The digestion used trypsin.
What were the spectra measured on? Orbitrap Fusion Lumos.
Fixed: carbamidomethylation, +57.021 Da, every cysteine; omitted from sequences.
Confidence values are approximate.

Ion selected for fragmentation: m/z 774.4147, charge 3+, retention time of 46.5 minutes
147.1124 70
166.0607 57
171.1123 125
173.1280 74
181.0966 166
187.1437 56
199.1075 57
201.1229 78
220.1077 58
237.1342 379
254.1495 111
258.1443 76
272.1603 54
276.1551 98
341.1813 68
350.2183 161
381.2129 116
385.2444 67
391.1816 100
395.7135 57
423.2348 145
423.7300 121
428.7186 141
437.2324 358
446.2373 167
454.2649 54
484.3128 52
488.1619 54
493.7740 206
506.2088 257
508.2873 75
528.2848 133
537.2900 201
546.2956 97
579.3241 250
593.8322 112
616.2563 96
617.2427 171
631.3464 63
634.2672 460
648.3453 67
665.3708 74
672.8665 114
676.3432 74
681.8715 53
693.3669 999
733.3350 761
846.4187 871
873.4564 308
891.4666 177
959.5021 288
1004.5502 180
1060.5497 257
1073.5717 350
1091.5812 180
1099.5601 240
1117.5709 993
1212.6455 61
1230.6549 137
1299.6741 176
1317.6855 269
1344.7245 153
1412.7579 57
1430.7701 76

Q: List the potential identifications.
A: VHLSAANPTLSLGTILVQDDEK
Confidence in the match: almost certain, 99%

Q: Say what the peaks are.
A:
y1 147.1124
y2 276.1551
y3 391.1816
y4 506.2088
y5 634.2672
y6 733.3350
y7 846.4187
y8 959.5021
y9 1060.5497
y10 1117.5709
y11 1230.6549
y12 1317.6855
y13 1430.7701
b2 237.1342
b3 350.2183
b5 508.2873
b6 579.3241
b7 693.3669
b8 2+ 395.7135
b9 891.4666
b9 2+ 446.2373
b10 1004.5502
b11 1091.5812
b11 2+ 546.2956
b13 2+ 631.3464
b14 2+ 681.8715
y2-H2O 258.1443
y5-H2O 616.2563
y5-NH3 617.2427
y10-H2O 1099.5601
y11-H2O 1212.6455
y12-H2O 1299.6741
y13-H2O 1412.7579
b7-NH3 676.3432
b9-H2O 873.4564
b9-H2O 2+ 437.2324
b10-H2O 2+ 493.7740
b11-H2O 1073.5717
b11-H2O 2+ 537.2900
b12-H2O 2+ 593.8322
b14-H2O 1344.7245
b14-H2O 2+ 672.8665
a7 665.3708
LG internal 171.1123
LS-CO internal 173.1280
PT-H2O internal 181.0966
PT internal 199.1075
LS internal 201.1229
LSA-H2O internal 254.1495
LSA internal 272.1603
LGTI internal 385.2444
QDDE internal 488.1619

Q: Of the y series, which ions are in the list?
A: y1, y2, y3, y4, y5, y6, y7, y8, y9, y10, y11, y12 and y13.

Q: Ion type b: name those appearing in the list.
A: b2, b3, b5, b6, b7, b8, b9, b10, b11, b13 and b14.

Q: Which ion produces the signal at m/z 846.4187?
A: The peak at m/z 846.4187 is the ion y7, which here means the last 7 residues (LVQDDEK), charge 1+.